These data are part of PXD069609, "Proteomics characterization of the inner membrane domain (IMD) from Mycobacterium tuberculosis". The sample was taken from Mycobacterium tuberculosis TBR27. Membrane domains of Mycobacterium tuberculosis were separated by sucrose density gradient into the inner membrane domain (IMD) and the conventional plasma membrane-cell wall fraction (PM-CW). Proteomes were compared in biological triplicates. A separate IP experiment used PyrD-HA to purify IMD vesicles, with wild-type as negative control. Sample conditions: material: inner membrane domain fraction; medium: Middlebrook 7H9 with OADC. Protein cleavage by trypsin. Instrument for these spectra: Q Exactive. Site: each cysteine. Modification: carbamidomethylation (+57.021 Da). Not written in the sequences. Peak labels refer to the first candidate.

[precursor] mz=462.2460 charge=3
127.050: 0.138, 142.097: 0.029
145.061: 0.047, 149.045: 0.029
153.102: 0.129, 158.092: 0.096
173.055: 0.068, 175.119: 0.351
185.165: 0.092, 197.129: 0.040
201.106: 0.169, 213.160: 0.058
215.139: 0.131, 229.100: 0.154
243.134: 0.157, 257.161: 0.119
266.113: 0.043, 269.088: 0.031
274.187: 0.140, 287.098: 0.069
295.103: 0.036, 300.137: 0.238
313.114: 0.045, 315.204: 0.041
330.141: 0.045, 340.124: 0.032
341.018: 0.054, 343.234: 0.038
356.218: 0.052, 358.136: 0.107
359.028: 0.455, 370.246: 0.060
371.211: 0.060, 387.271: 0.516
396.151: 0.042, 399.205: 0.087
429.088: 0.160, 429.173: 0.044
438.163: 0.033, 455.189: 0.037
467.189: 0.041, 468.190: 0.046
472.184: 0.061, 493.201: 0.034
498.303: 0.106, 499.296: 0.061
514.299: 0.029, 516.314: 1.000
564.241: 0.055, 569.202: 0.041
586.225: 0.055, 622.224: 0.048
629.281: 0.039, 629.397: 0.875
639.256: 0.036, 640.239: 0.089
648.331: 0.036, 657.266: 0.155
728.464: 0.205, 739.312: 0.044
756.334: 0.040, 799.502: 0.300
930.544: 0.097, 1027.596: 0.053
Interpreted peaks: 175.119 y1+ +R | 274.187 y2+ +V | 387.271 y3+ +L | 516.314 y4+ +E | 629.397 y5+ +I | 315.204 y5++ | 728.464 y6+ +V | 799.502 y7+ +A | 930.544 y8+ +M | 1027.596 y9+ +P | 514.299 y9++ | 173.055 b2+ +GD | 287.098 b3+ +N | 358.136 b4+ +A | 455.189 b5+ +P | 586.225 b6+ +M | 657.266 b7+ +A | 756.334 b8+ +V | 158.092 y1-NH3+ | 257.161 y2-NH3+ | 370.246 y3-NH3+ | 498.303 y4-H2O+ | 269.088 b3-H2O+ | 340.124 b4-H2O+ | 438.163 b5-NH3+ | 569.202 b6-NH3+ | 639.256 b7-H2O+ | 640.239 b7-NH3+ | 739.312 b8-NH3+ | 145.061 a2+ | 330.141 a4+ | 185.165 internal VI-CO | 201.106 internal PM-CO | 213.160 internal VI | 215.139 internal IE-CO | 229.100 internal PM | 243.134 internal IE | 300.137 internal APM | 356.218 internal IEL | 399.205 internal PMAV
Peptide matches: {"GDNAPMAVIELVR": 0.99}
Mods: none | Elemental formula: C59H101N17O19S | Matched intensity: 77% | Backbone bonds with an ion: 11 of 12 | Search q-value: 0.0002 | Neutral mass: 1383.716 Da